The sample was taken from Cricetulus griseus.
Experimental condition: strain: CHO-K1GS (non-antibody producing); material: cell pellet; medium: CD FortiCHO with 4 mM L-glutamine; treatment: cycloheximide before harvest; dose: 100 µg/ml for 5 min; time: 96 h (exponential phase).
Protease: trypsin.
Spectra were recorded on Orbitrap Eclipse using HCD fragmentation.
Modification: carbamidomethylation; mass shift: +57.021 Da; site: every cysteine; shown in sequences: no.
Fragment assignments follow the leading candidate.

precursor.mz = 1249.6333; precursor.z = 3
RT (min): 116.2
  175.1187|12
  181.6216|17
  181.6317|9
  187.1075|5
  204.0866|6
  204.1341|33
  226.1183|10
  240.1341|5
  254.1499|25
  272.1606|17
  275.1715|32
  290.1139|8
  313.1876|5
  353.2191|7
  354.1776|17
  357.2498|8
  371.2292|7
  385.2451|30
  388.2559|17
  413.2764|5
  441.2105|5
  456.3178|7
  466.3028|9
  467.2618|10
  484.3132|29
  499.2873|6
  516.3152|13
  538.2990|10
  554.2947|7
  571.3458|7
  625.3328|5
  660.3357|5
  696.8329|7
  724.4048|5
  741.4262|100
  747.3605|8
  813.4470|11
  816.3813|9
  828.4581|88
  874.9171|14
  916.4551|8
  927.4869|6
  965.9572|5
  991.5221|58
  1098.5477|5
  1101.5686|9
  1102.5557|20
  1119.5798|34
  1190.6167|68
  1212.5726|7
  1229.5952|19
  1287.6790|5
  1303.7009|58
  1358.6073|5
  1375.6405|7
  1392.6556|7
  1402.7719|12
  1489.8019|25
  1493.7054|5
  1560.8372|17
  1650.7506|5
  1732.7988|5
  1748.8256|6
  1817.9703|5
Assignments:
m/z 741.43: y7
m/z 828.46: y8
m/z 1190.62: y11
m/z 1303.70: y12
m/z 991.52: y9
m/z 1119.58: y10
m/z 204.13: y2
m/z 275.17: y3
m/z 385.25: b4
m/z 484.31: b5
m/z 1489.80: y14
m/z 254.15: b3-H2O
m/z 1102.56: y10-NH3
m/z 1229.60: b12
m/z 1560.84: y15
m/z 354.18: internal PQQ
m/z 388.26: y4
m/z 272.16: b3
m/z 516.32: y5
m/z 1402.77: y13
m/z 813.45: b8
m/z 538.30: internal PQQLA
m/z 467.26: internal PQQL
m/z 226.12: internal PQ
m/z 466.30: b5-H2O
m/z 1101.57: y10-H2O
m/z 357.25: a4
m/z 1212.57: b12-NH3
m/z 1375.64: b13-NH3
m/z 456.32: a5
m/z 1392.66: b13
m/z 371.23: y4-NH3
m/z 571.35: b6
m/z 499.29: y5-NH3
m/z 927.49: b9
m/z 1748.83: b17-H2O
m/z 1493.71: b14
m/z 313.19: internal LAQ
m/z 1098.55: b11
m/z 1650.75: b16-NH3
m/z 413.28: internal SLLV
m/z 441.21: internal SPQQ
m/z 1817.97: y18
m/z 724.40: y7-NH3
m/z 187.11: y2-NH3
First choice: ASLLVSNQNGNMYTSSVYGSLASVLAQYSPQQLAGK
How sure: almost certain, 99%
Alternative assignments: nothing close
Modifications: none; Molecular formula: C163H260N44O55S; Monoisotopic mass: 3745.8621 Da; Mass error: +4.2 ppm; Explained intensity: 86%; Bond coverage: 24 of 35; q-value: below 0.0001; Stretches of unproven order: A1-L3, N7-Q8, G10-N11, S15-Y18, G19-L21, P30-Q31, G35-K36